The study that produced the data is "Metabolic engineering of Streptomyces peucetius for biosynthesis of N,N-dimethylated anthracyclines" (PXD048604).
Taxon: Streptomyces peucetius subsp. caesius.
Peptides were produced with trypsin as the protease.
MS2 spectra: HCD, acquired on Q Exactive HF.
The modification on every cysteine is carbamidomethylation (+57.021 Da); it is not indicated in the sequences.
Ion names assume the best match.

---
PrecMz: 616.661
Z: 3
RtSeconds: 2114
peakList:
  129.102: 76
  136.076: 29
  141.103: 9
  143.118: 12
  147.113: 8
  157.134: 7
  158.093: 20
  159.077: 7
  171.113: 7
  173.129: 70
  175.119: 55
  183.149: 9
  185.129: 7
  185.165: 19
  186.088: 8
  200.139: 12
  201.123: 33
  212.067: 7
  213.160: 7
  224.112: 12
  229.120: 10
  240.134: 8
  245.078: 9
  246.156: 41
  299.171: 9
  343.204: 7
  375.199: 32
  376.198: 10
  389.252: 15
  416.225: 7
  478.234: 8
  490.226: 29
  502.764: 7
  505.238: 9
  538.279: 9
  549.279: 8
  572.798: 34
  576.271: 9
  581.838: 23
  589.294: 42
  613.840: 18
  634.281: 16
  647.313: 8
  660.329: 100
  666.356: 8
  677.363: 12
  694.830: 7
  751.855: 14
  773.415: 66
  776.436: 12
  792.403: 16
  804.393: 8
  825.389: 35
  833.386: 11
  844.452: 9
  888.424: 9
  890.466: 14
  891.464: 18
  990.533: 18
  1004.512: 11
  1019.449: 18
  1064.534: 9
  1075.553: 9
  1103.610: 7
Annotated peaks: [(136.076, "imm. Y"), (141.103, "b_3-H2O²⁺"), (143.118, "AV-CO internal"), (157.134, "AL-CO internal"), (158.093, "y_1-NH3"), (159.077, "TG internal"), (171.113, "AV internal"), (173.129, "VT-CO internal"), (175.119, "y_1"), (185.129, "AL internal"), (186.088, "NA internal"), (200.139, "b_2"), (201.123, "VT internal"), (245.078, "DE internal"), (246.156, "y_2"), (299.171, "NAL internal"), (375.199, "y_3"), (490.226, "y_4"), (502.764, "b_10²⁺"), (538.279, "b_11²⁺"), (589.294, "y_5"), (660.329, "y_6"), (677.363, "b_7"), (773.415, "y_7"), (776.436, "b_8"), (844.452, "y_8"), (890.466, "b_9"), (1004.512, "b_10"), (1075.553, "b_11")]
Top candidate: AKVTGGYVNNALAVDEAR
Chance of being right: 99%
Chemical formula: C79H130N24O27
Calculated mass: 1846.9537 Da
Explained intensity: 58%
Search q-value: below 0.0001
Measured neutral mass: 1846.961 Da
Stretches of unproven order: A1-K2, V3-Y7